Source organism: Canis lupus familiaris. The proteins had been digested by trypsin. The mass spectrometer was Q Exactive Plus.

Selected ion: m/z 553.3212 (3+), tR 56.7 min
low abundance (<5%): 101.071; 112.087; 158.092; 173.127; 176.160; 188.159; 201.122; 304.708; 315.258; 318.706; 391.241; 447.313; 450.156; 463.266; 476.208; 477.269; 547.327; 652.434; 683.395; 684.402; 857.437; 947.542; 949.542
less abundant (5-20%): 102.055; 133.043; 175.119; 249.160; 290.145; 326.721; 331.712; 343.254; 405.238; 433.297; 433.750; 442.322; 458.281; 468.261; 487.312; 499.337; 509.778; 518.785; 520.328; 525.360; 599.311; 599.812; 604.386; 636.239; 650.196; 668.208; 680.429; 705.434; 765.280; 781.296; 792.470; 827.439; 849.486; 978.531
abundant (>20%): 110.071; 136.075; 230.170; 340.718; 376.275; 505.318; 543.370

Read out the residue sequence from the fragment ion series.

The uncharged mass of the precursor at m/z 553.3212 (3+) is 1656.942 Da.

y fragments, read from the C-terminus, starting with one water and one proton (19.018):
y1 376.275: +357.257 = K(+229.16)
y2 505.318: +129.043 = E
y3 604.386: +99.068 = V
y4 705.434: +101.048 = T
y5 792.470: +87.036 = S
y6 849.486: +57.016 = G
y7 978.531: +129.045 = E
The gap from the last y ion to the whole peptide (MH+) is 679.42, which corresponds to unidentified residues

Series: b; read from: N-terminus; start: a proton (1.007):
b1 343.254: +342.247 = L/I with the terminal +229.16
b2 442.322: +99.068 = V
b3 543.370: +101.048 = T
b4 680.429: +137.059 = H

The matched peptide reads (+229.16)-LVTHEGSTVEK(+229.16) and has a calculated mass of 1656.945 Da. Note that the steps do not separate L from I.

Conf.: firm, 99%
Ion assignments: 376.275 [y1], 505.318 [y2], 604.386 [y3], 705.434 [y4], 792.470 [y5], 849.486 [y6], 978.531 [y7], 343.254 [b1], 442.322 [b2], 543.370 [b3], 680.429 [b4], 340.718 [b4^2+], 405.238 [b5^2+], 433.750 [b6^2+], 477.269 [b7^2+], 487.312 [y2-H2O], 599.812 [y9-H2O^2+], 525.360 [b3-H2O], 331.712 [b4-H2O^2+], 468.261 [b7-H2O^2+], 518.785 [b8-H2O^2+], 315.258 [a1], 652.434 [a4], 173.127 [int VT-CO], 201.122 [int VT], 102.055 [E immonium], 110.071 [H immonium], 230.170 [tag ion]